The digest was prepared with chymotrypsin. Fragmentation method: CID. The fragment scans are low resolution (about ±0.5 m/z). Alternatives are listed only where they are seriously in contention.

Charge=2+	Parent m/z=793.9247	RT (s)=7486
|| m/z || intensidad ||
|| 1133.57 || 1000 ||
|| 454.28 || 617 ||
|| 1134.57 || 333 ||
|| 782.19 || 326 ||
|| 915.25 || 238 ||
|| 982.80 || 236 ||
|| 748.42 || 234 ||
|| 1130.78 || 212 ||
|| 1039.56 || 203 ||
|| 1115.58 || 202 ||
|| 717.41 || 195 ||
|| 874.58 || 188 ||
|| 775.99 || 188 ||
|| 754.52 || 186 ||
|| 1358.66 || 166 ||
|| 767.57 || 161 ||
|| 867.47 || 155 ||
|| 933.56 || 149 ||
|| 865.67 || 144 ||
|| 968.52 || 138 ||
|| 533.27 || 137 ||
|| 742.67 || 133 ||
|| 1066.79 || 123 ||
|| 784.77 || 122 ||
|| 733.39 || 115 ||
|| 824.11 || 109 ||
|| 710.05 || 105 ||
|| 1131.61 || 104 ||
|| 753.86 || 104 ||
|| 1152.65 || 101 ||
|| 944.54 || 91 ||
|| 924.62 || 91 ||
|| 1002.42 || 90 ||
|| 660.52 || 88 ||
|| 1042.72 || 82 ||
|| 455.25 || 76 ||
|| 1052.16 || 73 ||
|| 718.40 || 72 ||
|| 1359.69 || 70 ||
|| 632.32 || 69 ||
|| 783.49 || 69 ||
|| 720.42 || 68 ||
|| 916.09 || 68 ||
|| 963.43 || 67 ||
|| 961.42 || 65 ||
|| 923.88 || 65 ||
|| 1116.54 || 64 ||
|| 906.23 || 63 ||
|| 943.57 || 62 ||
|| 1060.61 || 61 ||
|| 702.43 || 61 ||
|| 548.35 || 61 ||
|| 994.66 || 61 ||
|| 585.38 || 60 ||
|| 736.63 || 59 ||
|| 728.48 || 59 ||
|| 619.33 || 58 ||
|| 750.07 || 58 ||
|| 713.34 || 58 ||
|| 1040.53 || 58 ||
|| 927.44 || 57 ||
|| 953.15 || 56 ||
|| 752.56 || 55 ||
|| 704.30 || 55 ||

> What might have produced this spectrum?
- SFTVIATDQGIPQPL, 99%

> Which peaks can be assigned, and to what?
454.28 y4, 455.25 y4 isotope, 548.35 b5, 619.33 b6, 702.43 b7-H2O, 720.42 b7, 752.56 y7, 784.77 parent-H2O++, 867.47 y8, 963.43 b9, 968.52 y9, 1002.42 b10-H2O, 1039.56 y10, 1040.53 y10 isotope, 1115.58 b11-H2O, 1133.57 b11, 1134.57 b11 isotope, 1152.65 y11, 1358.66 b13, 1359.69 b13 isotope

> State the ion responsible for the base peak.
What appears at m/z 1133.57 is b11, namely the first 11 residues (SFTVIATDQGI), charge 1+.

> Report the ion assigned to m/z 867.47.
Peak at m/z 867.47, assigned y8: the last 8 residues (DQGIPQPL), charge 1+.